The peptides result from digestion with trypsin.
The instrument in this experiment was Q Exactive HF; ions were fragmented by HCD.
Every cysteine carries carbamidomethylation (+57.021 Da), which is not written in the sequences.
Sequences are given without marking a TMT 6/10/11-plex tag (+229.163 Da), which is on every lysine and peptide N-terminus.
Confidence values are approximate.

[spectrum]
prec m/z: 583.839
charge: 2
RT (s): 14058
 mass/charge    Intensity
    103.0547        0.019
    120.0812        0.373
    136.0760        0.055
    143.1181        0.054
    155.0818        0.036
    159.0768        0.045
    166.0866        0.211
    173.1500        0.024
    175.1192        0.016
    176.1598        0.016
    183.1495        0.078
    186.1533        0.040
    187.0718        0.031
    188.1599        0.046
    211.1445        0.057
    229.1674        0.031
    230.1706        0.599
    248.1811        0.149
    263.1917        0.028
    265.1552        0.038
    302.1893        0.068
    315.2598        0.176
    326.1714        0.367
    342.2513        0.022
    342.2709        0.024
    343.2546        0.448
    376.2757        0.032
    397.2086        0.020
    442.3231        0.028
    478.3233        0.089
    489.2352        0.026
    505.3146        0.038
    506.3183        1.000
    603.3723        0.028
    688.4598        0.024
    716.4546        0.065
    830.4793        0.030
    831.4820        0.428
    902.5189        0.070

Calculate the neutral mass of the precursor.
The calculation (m/z − 1.00728) × 2 returns 1165.663 Da.

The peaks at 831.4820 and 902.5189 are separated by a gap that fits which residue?
Observed 71.0369, residue mass 71.0371, matched to alanine (A).

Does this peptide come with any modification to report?
No, nothing to report.

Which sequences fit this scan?
IYPLDAVF 0.99

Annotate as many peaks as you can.
y1 166.0866, y2 265.1552, b1 343.2546, b2 506.3183, b3 603.3723, b4 716.4546, b5 831.4820, b6 902.5189, a1 315.2598, a2 478.3233, a4 688.4598, internal DA-CO 159.0768, internal PL-CO 183.1495, internal DA 187.0718, internal PL 211.1445, internal PLD 326.1714, internal PLDA 397.2086, internal YPLD 489.2352, imm. F 120.0812, imm. Y 136.0760, tag ion 230.1706

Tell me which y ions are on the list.
y1 and y2.

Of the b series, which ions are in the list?
b1, b2, b3, b4, b5 and b6.

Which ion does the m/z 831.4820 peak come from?
m/z 831.4820 represents b5, namely the first 5 residues (IYPLD), charge 1+.